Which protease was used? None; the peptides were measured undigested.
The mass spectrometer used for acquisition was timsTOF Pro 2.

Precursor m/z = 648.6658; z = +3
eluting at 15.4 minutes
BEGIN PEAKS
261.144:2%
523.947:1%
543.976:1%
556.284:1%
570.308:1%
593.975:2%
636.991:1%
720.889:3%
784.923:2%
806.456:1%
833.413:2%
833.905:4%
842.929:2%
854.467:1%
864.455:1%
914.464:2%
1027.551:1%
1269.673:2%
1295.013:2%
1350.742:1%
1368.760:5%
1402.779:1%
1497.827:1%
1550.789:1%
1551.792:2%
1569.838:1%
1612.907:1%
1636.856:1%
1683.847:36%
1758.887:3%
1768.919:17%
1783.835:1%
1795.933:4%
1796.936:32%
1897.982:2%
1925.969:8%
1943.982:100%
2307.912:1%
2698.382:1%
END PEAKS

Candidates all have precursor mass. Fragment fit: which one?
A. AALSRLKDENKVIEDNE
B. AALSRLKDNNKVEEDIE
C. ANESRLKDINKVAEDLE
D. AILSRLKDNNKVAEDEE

C. Matched fragment ions of the b and y series: 1 for A, 4 for B, 9 for C and 1 for D.

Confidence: 99%
Fragment annotation:
261.144  y2 +LE
1758.887  y15
914.464  b8
1027.551  b9 +I
1269.673  b11 +NK
1368.760  b12 +V
784.923  b14^2 +AE
1683.847  b15 +D
1796.936  b16 +L
806.456  y14-18^2
1350.742  b12-18
1550.789  b14-18
1551.792  b14-17
833.413  b15-18^2
833.905  b15-17^2
1943.982  precursor